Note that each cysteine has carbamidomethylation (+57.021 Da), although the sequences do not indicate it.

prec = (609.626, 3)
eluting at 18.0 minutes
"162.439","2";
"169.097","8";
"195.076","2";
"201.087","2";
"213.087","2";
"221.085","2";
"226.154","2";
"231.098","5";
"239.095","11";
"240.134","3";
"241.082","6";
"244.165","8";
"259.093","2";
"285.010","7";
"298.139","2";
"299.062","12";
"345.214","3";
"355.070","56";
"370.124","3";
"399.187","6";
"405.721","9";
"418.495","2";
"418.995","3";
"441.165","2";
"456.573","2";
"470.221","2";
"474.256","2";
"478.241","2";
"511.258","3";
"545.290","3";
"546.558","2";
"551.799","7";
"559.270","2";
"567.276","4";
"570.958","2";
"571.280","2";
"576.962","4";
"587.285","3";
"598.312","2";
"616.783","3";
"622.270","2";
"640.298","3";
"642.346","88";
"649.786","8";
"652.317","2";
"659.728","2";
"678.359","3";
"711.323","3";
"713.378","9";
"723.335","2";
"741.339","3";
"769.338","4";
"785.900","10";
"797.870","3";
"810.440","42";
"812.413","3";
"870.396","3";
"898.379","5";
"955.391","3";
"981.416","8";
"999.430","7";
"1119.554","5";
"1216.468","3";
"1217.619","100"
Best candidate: EEEAKAEETPAPAETPK
Conf.: 99%
PTMs: none; Observed mass: 1825.856 Da
Fragment matches: 226.154 (y2-H2O), 231.098 (a2), 240.134 (int. APA), 241.082 (b2-H2O), 244.165 (y2), 259.093 (b2), 298.139 (int. PAE), 345.214 (y3), 370.124 (b3-H2O), 399.187 (int. ETPA), 405.721 (y8++), 441.165 (b4-H2O), 474.256 (y4), 545.290 (y5), 567.276 (int. PAPAET), 640.298 (b6-H2O), 642.346 (y6), 713.378 (y7), 769.338 (b7-H2O), 810.440 (y8), 898.379 (b8-H2O), 999.430 (b9-H2O)

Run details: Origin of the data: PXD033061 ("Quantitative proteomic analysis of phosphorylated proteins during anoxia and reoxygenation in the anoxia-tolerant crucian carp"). The sample material stems from Carassius carassius. Conditions of this sample: material: brain; extract: phosphopeptides (TiO2 enrichment). Protein digestion was performed with trypsin. The mass spectrometer was Q Exactive.